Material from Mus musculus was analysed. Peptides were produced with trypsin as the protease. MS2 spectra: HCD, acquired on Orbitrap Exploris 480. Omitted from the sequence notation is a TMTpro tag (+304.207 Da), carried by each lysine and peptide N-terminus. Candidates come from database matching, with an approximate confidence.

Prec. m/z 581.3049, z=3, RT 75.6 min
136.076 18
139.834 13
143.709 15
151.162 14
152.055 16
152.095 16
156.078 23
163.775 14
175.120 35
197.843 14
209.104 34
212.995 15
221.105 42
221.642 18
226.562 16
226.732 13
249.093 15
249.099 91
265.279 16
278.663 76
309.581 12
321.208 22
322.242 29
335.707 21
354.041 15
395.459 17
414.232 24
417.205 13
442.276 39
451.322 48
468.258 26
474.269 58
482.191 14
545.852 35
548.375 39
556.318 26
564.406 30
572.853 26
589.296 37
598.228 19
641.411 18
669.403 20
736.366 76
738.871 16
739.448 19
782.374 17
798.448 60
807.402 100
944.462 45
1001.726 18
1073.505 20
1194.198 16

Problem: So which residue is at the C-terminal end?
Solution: That is arginine (R).

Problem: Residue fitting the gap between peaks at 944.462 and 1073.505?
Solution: Delta = 129.043; match: glutamate (E) (residue mass 129.043).

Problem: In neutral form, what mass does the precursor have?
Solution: First m/z − 1.00728, then × 3: 1740.893 Da.

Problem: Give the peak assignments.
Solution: y1 +R 175.120, y4 +VAE 474.269, y5 +D 589.296, y6 +F 736.366, y7 +A 807.402, y8 +H 944.462, y9 +E 1073.505, b1 +H 442.276, b1++ 221.642, b2 +N 556.318, b2++ 278.663, b3 +L 669.403, b4 +E 798.448, b5++ +H 468.258, a3 641.411, internal HA 209.104

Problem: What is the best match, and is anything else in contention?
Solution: HNLEHAFDVAER [0.99]

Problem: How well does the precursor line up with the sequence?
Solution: The calculated m/z comes out at 581.3029, for an error of +3.5 ppm.

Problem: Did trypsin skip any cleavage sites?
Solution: No missed cleavages.

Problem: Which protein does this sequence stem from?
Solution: Spectrin beta chain, erythrocytic (Sptb, P15508), residues 232 to 243.

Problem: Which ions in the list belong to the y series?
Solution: y1, y4, y5, y6, y7, y8 and y9.